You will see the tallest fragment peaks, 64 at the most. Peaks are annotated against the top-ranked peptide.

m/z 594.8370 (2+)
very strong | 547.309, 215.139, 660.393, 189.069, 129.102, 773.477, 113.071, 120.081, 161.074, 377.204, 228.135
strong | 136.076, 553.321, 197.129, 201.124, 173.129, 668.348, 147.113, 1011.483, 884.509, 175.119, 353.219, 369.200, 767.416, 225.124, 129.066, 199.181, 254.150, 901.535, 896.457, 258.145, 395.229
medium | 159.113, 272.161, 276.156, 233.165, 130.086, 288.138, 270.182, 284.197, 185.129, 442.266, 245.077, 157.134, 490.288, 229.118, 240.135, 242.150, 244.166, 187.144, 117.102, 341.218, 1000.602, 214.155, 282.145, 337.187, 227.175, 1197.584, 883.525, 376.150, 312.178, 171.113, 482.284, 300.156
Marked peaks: 129.102 = y1-18; 130.086 = y1-17; 147.113 = y1; 161.074 = a2; 189.069 = b2; 254.150 = internal GLT-18; 258.145 = y2-18; 272.161 = internal GLT; 276.156 = y2; 284.197 = internal LLG; 288.138 = b3; 341.218 = internal VQL; 377.204 = y3; 442.266 = y8-18(2+); 490.288 = y4; 547.309 = y5; 660.393 = y6; 773.477 = y7; 883.525 = y8-18; 884.509 = y8-17; 901.535 = y8; 1000.602 = y9
Proposed peptide: GMVQLLGLTEK
Certainty: confident, 99%
Elemental formula: C52H93N13O16S | Intensity explained: 41% | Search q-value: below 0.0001 | Protein's organism: Fusobacterium nucleatum | Precursor neutral mass: 1187.659 Da | Order not shown by the fragments: G1-M2

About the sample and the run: The specimen is from Fusobacterium nucleatum subsp. nucleatum ATCC 23726. The study maps transcript 5' and 3' ends in Fusobacterium nucleatum and characterises FoxJ, a sigma E-dependent small RNA. Proteomics compared cells overexpressing FoxJ from a plasmid with empty-plasmid controls, by analysis of an excised SDS gel band and by label-free total proteome analysis. Experimental condition: strain: ATCC 23726; material: cells; genome: NZ_CP028109.1. The digest was prepared with trypsin. Precursors were fragmented using HCD; instrument: Orbitrap Fusion.